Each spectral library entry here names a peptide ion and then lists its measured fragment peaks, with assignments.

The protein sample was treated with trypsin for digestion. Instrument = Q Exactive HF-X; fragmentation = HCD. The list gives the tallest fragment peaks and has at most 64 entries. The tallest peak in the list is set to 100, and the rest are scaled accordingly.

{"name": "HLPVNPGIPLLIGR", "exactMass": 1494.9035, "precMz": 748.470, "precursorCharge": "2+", "m_z": [110.073, 120.083, 129.104, 136.077, 138.068, 138.416, 147.115, 157.135, 169.136, 173.094, 175.122, 178.136, 183.115, 185.131, 187.111, 187.147, 197.131, 199.182, 200.142, 201.126, 203.088, 215.105, 215.141, 223.158, 228.137, 232.144, 244.169, 251.153, 268.169, 284.201, 286.144, 300.948, 311.175, 345.223, 447.280, 533.318, 561.322, 578.340, 610.330, 623.397, 668.453, 679.941, 738.922, 894.486, 902.512, 935.616, 940.474, 1023.525, 1039.553, 1040.545, 1041.547, 1048.595, 1049.644, 1050.665, 1148.743, 1153.628, 1154.636, 1211.666, 1212.653, 1219.646, 1245.784, 1266.713, 1267.725, 1283.682], "y": [18, 6, 5, 8, 3, 4, 3, 4, 8, 2, 4, 4, 2, 7, 4, 3, 10, 2, 6, 3, 12, 4, 3, 69, 5, 3, 3, 100, 4, 3, 3, 5, 11, 2, 2, 2, 5, 2, 6, 9, 11, 4, 4, 2, 3, 22, 4, 5, 2, 2, 3, 3, 11, 4, 2, 3, 4, 3, 3, 11, 97, 3, 5, 3], "assignment": ["imm H", "", "", "", "", "", "", "", "internal PV-CO", "", "y1", "", "", "", "", "", "internal PV", "", "", "", "", "", "", "a2", "", "y2", "", "b2", "internal PGI", "internal LIG", "", "", "internal PVN", "y3", "b4", "", "b5", "internal PVNPGI", "", "y12++", "y6", "y13++", "", "", "", "y9", "", "", "", "", "", "", "", "", "y11", "", "", "", "", "", "y12", "", "", ""]}
Certainty: 0.99

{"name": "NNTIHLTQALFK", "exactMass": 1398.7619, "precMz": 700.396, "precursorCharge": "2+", "m_z": [110.073, 113.073, 120.083, 129.104, 130.088, 147.115, 161.077, 185.131, 189.072, 212.069, 212.142, 216.795, 229.097, 230.153, 246.184, 294.185, 300.956, 309.186, 312.134, 313.120, 330.145, 345.182, 385.212, 407.272, 425.220, 430.273, 458.268, 478.310, 479.286, 488.327, 497.268, 543.358, 552.294, 571.351, 580.289, 586.348, 606.364, 642.393, 643.384, 664.387, 683.377, 691.390, 691.884, 693.376, 707.414, 757.430, 797.463, 811.452, 820.505, 828.468, 896.528, 922.484, 941.552, 957.565, 993.521, 997.580, 1054.641, 1070.652, 1071.636, 1106.609, 1111.630, 1153.583, 1169.666, 1253.681], "y": [11, 10, 32, 100, 20, 51, 11, 8, 22, 12, 10, 8, 50, 40, 37, 55, 8, 38, 39, 9, 37, 39, 20, 10, 21, 9, 29, 11, 28, 17, 10, 8, 12, 14, 15, 10, 12, 16, 13, 11, 10, 19, 40, 14, 26, 71, 17, 10, 34, 86, 10, 8, 58, 74, 27, 11, 21, 17, 11, 25, 13, 11, 47, 10], "assignment": ["imm H", "", "imm F", "y1-H2O", "y1-NH3", "y1", "", "internal AL", "", "b2-NH3", "", "", "b2", "", "", "y2", "", "", "b3-H2O", "b3-NH3", "b3", "", "", "y3", "b4-H2O", "", "", "y4", "y8++", "", "b9++", "", "a5", "", "b5", "y10++", "y5", "", "y11++", "", "", "prec-H2O++", "prec-NH3++", "b6", "y6", "", "", "", "y7", "", "", "b8", "", "y8", "b9", "", "", "y9", "", "b10", "", "", "", "b11"]}
Certainty: 0.99

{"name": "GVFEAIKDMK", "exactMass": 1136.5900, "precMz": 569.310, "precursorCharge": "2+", "m_z": [104.054, 110.073, 120.083, 129.104, 130.088, 136.077, 145.063, 147.115, 157.099, 158.094, 173.131, 175.122, 177.105, 185.167, 190.100, 200.106, 200.140, 201.126, 213.163, 221.132, 248.163, 249.127, 260.090, 272.163, 277.122, 278.157, 288.207, 304.170, 305.163, 322.190, 348.161, 385.219, 393.184, 396.195, 417.255, 452.235, 475.293, 491.263, 504.253, 521.283, 526.284, 535.273, 546.294, 551.291, 552.302, 553.280, 555.304, 621.348, 634.367, 659.380, 668.361, 677.371, 704.370, 705.404, 738.370, 770.415, 787.442, 834.450, 835.438, 839.419, 858.479, 860.468, 938.489, 981.520], "y": [6, 5, 74, 61, 12, 9, 9, 25, 12, 7, 100, 55, 9, 14, 7, 19, 6, 41, 8, 11, 11, 33, 6, 7, 17, 38, 10, 8, 56, 7, 9, 6, 6, 5, 8, 7, 8, 20, 6, 9, 39, 7, 22, 7, 9, 22, 11, 9, 9, 38, 6, 9, 10, 24, 6, 6, 15, 16, 5, 10, 69, 17, 5, 17], "assignment": ["imm M", "", "imm F", "a2", "y1-NH3", "", "", "y1", "b2", "", "", "", "", "", "", "", "", "", "", "", "", "", "", "", "", "y2", "", "b3", "", "", "internal FEA", "", "y3", "", "", "", "", "y8++", "b5", "y4", "", "", "", "", "", "", "", "", "y5", "", "", "", "", "y6", "", "", "", "y7", "", "", "", "b8", "", "y8"]}
Certainty: 0.99